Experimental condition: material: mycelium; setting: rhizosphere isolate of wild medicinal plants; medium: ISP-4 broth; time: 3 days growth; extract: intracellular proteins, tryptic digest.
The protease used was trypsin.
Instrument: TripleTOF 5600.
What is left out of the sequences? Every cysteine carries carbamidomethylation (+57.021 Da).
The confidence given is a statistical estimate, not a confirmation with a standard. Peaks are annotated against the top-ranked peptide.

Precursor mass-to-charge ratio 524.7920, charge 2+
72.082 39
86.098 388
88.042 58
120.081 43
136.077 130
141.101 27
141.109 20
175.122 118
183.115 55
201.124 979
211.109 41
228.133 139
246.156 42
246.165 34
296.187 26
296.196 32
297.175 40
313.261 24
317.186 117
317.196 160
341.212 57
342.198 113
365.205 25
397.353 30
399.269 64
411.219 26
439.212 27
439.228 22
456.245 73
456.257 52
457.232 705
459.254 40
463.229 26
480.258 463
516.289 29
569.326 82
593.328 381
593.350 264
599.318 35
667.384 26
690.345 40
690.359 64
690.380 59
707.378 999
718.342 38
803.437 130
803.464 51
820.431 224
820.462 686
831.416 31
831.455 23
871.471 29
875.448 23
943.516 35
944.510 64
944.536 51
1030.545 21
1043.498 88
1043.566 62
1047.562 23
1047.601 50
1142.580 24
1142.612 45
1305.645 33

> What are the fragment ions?
175.122 [y1], 246.156 [y2], 317.196 [y3], 480.258 [y4], 593.350 [y5], 297.175 [y5(2+)], 707.378 [y6], 820.462 [y7], 342.198 [b3], 456.245 [b4], 569.326 [b5], 803.437 [b7], 463.229 [y4-NH3], 690.359 [y6-NH3], 211.109 [b2-H2O], 439.212 [b4-NH3], 201.124 [a2], 516.289 [prec-NH3(2+)], 228.133 [int LN], 86.098 [imm. L/I], 136.077 [imm. Y]

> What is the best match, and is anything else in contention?
1. DLLNLYAAR: confident